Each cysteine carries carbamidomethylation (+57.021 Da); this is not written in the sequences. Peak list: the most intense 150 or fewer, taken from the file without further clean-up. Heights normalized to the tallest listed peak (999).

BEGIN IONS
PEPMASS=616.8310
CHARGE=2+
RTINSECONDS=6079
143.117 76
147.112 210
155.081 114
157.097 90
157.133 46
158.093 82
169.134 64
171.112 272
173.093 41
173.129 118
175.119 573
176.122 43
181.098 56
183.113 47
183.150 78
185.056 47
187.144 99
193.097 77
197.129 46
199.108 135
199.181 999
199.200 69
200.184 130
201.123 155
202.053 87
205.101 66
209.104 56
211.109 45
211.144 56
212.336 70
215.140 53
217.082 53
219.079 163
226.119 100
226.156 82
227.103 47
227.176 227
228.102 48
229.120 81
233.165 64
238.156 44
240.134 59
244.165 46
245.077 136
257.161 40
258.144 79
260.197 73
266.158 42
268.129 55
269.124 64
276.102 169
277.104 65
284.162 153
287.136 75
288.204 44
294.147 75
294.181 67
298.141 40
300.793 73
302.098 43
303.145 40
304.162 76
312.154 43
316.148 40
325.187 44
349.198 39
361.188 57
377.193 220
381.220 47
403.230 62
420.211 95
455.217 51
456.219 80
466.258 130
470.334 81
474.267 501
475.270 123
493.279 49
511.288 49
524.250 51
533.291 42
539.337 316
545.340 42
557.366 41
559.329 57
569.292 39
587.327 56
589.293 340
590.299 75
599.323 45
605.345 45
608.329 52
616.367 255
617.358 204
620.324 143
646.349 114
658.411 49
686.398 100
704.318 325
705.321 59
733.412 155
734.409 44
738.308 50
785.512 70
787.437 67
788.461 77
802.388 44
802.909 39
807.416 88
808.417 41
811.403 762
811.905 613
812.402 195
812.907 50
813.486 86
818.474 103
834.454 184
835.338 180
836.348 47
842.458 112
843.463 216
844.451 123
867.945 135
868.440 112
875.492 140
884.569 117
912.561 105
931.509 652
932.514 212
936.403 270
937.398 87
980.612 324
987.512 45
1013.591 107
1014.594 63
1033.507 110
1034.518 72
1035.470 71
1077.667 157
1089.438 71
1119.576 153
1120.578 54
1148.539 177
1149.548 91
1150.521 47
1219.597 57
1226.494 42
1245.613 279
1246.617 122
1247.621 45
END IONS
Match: IGMPTLLSSGEK 99%
Mods: none
Calculated mass: 1231.6482 Da
Intensity explained: 14%
Backbone bonds with an ion: 8 of 11
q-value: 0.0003
Organism: Rattus norvegicus
Observed mass: 1231.647 Da
Peak annotations: a2 = 143.117, y1 = 147.112, b2 = 171.112, y2-H2O = 258.144, y3-NH3 = 316.148, y4 = 420.211, y9²⁺ = 466.258, y6 = 620.324, y7 = 733.412, y8 = 834.454, y9 = 931.509, y9 13C = 932.514, y11 = 1119.576, y11 13C = 1120.578

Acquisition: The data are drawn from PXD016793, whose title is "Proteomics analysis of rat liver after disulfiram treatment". Taxon: Rattus norvegicus. The sample: strain: Sprague-Dawley; material: liver; treatment: disulfiram; dose: 100 mg/kg body weight; medium: standard diet; time: 12 weeks. Enzyme used for proteolysis: trypsin. For these measurements the instrument was Q Exactive and fragmentation was done by HCD.